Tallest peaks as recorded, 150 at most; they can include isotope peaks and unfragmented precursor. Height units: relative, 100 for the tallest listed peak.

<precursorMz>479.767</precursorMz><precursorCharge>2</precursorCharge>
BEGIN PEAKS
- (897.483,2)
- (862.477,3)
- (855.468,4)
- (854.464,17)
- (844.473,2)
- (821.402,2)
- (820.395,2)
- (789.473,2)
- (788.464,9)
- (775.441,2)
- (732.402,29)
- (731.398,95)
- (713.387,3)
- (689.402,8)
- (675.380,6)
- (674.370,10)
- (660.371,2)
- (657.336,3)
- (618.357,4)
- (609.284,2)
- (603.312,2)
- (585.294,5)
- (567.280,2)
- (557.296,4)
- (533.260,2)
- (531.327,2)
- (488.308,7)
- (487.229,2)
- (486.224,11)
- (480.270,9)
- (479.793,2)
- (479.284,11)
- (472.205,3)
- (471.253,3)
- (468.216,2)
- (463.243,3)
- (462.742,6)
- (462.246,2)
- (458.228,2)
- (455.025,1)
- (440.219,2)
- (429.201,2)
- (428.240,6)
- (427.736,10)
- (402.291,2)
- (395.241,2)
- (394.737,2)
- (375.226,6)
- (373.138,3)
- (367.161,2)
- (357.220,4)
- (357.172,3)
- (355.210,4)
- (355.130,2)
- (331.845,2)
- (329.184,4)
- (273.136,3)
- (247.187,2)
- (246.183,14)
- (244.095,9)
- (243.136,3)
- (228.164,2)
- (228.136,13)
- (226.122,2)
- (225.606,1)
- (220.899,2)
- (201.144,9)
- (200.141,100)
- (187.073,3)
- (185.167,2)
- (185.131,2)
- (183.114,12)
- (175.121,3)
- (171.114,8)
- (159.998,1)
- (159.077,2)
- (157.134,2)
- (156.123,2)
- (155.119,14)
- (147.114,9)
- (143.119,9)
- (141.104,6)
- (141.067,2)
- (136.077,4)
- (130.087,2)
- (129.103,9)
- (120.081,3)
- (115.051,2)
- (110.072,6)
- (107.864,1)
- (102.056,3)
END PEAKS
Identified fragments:
immonium E 102.06
int. GG 115.05
y1-18 129.10
y1-17 130.09
int. IG-28 143.12
y1 147.11
int. GE-28 159.08
int. IG 171.11
int. GE 187.07
a2 200.14
a2 M+1 201.14
b2 228.14
int. EI 243.14
int. GGE 244.10
y2 246.18
y2 M+1 247.19
y6-17^2 329.18
y3-18 357.22
y3 375.23
int. GEIE 429.20
prec-17^2 471.25
y4 488.31
b6-17 567.28
y6 674.37
y6 M+1 675.38
y7-18 713.39
y7 731.40
y7 M+1 732.40
y8 844.47
Potential peptides:
#1 NIGGEIEVK (confident, 99%)
Modifications: none; Molecular formula: C41H71N11O15; Calculated mass: 957.5131 Da; Share of listed intensity explained: 61%; Protein match: FMN-binding glutamate synthase family protein (C3Y92_08075, A0A4P6HPT4); Residues: 227-235; Residues whose order the peaks leave open: G4-E5

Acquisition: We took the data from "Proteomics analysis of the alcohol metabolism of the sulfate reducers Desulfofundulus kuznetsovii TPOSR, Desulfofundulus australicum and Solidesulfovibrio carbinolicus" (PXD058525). Recorded for this sample: material: cells; genotype: wild type; treatment: electron donor: ethanol; dose: 20 mM; medium: sulfate basal medium with cobalt and vitamin B12; time: mid-exponential phase. Enzyme used for proteolysis: trypsin. Acquisition details: instrument Orbitrap Exploris 480, fragmentation HCD.